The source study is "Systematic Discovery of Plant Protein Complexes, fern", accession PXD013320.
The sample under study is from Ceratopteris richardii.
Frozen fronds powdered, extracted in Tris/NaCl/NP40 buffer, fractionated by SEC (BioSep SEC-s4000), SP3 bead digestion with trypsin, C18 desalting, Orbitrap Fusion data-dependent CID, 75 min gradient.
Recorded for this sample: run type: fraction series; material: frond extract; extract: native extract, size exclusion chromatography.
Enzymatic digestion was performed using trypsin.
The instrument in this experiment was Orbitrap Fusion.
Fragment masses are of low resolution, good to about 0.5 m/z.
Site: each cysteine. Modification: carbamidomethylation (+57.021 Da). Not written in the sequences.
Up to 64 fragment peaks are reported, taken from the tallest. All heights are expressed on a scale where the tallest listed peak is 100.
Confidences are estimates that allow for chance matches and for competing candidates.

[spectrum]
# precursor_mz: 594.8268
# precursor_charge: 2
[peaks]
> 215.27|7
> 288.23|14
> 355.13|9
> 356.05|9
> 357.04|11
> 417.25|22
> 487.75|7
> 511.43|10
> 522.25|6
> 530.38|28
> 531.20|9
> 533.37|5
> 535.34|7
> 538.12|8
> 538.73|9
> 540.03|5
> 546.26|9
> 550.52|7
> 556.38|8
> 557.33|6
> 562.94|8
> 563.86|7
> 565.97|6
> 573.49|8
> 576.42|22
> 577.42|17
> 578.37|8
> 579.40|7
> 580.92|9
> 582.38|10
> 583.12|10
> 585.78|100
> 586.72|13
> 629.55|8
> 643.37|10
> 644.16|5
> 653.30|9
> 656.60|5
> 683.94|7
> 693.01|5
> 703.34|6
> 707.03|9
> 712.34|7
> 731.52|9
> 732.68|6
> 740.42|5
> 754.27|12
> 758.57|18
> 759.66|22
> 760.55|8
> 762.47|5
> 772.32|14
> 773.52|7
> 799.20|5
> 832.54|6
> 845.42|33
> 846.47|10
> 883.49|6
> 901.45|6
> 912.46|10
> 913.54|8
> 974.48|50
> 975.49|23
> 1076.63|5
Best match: LTESDLLEIR [99%]
Chemical formula: C51H89N13O19 | Theoretical neutral mass: 1187.6398 Da | Matched intensity: 49% | Bond coverage: 7 of 9 | Observed mass: 1187.639 Da | Order taken from the database: L1-T2, I9-R10
Ion assignments: 215.27 is b2+ | 288.23 is y2+ | 417.25 is y3+ | 487.75 is y8++ | 530.38 is y4+ | 531.20 is y4+ iso1 | 546.26 is b5+ | 585.78 is p-H2O++ | 643.37 is y5+ | 740.42 is y6-H2O+ | 758.57 is y6+ | 772.32 is b7+ | 845.42 is y7+ | 846.47 is y7+ iso1 | 883.49 is b8-H2O+ | 901.45 is b8+ | 974.48 is y8+ | 975.49 is y8+ iso1